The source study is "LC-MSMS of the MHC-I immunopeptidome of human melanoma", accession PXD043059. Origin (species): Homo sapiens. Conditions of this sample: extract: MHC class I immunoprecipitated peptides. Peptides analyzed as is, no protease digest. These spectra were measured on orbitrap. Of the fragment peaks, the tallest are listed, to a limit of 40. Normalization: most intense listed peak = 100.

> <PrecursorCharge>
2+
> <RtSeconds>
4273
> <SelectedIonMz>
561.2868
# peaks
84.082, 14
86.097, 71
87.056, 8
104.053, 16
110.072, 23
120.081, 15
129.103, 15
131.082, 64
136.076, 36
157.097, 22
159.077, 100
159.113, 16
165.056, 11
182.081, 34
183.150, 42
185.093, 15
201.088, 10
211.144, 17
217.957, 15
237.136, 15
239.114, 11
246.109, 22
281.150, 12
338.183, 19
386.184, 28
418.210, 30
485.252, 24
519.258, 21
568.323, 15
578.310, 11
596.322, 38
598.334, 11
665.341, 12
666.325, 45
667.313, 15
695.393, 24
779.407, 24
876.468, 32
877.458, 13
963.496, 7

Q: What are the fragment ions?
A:
  182.081 y1 +Y
  281.150 y2 +V
  418.210 y3 +H
  519.258 y4 +T
  666.325 y5 +F
  779.407 y6 +I
  876.468 y7 +P
  963.496 y8 +S
  159.077 b2 +SA
  246.109 b3 +S
  131.082 a2
  157.097 int(SP-CO)
  183.150 int(PI-CO)
  185.093 int(SP)
  211.144 int(PI)
  237.136 int(HV)
  239.114 int(TH)
  338.183 int(THV)
  386.184 int(FTH)
  485.252 int(FTHV)
  596.322 int(PIFTH)
  695.393 int(PIFTHV)
  86.097 immonium L/I
  110.072 immonium H
  120.081 immonium F
  136.076 immonium Y

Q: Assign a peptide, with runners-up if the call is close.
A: SASPIFTHVY, 99%